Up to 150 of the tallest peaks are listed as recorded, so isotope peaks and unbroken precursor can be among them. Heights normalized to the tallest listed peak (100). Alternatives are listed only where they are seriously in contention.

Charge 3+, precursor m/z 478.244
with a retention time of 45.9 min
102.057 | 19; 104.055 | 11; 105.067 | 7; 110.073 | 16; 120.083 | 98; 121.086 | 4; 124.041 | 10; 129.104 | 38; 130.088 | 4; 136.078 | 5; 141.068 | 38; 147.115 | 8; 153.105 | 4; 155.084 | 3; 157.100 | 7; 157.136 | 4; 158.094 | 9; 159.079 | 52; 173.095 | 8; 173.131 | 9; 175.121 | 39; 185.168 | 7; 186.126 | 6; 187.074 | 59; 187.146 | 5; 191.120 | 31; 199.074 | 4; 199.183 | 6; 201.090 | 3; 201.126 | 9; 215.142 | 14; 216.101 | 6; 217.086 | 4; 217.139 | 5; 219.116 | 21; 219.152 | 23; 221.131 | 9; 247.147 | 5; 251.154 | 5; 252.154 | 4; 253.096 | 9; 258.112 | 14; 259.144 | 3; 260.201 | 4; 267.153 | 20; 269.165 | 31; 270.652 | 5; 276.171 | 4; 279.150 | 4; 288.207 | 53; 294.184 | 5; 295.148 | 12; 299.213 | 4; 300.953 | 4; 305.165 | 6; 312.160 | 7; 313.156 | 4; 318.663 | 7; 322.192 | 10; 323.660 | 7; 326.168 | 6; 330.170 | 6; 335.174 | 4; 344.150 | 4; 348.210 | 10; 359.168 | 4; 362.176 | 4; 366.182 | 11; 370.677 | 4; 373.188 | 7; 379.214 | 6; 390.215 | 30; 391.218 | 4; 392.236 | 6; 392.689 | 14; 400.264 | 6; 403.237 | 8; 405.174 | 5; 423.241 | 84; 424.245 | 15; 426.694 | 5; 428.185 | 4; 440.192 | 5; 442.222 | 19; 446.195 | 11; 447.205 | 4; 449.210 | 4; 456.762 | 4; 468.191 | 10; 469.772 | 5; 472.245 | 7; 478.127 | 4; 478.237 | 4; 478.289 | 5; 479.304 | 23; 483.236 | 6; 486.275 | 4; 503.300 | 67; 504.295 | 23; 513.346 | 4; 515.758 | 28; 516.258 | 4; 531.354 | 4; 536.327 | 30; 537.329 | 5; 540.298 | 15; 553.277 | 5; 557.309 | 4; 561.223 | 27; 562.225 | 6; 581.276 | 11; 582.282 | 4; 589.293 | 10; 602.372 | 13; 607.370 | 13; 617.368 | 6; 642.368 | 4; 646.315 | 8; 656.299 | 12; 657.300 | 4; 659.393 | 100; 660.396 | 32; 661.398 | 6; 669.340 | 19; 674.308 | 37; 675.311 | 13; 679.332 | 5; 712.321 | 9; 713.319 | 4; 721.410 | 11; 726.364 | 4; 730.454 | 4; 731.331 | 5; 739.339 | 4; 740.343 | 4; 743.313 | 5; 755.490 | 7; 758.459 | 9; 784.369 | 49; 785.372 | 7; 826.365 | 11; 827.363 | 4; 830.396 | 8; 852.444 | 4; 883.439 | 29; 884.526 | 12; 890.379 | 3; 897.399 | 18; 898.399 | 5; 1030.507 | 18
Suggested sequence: SQDHLMNAITFR [99%]
Mods: none; Monoisotopic mass: 1431.6929 Da; Share of listed intensity explained: 24%; Cleavages seen: 9 of 11; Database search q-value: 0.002; Observed mass: 1431.710 Da; Cleavage: one end was not made by the enzyme
Peak identities: imm(M) = 104.055; imm(H) = 110.073; imm(F) = 120.083; imm(F) isotope = 121.086; y1-NH3+ = 158.094; y1+ = 175.121; b2-NH3+ = 199.074; b2+ = 216.101; y2-NH3+ = 305.165; y2+ = 322.192; int. DHL = 366.182; b7-NH3++ = 405.174; y3+ = 423.241; y3+ isotope = 424.245; a4+ = 440.192; b4+ = 468.191; precursor-H2O+++ = 472.245; y4+ = 536.327; y4+ isotope = 537.329; a5+ = 553.277; b5+ = 581.276; b5+ isotope = 582.282; y5+ = 607.370; b6+ = 712.321; b6+ isotope = 713.319; y6+ = 721.410; b7+ = 826.365; b7+ isotope = 827.363; y7+ = 852.444; b8+ = 897.399; b8+ isotope = 898.399

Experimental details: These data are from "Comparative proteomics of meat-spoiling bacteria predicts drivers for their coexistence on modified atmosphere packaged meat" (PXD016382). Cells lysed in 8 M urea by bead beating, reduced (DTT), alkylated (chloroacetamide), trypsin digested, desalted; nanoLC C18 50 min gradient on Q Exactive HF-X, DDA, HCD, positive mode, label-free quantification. Sample details: material: bacterial cells; medium: meat simulation medium; time: exponential growth phase. The protease here was trypsin. The mass spectrometer used was Q Exactive HF-X, with HCD as the fragmentation method.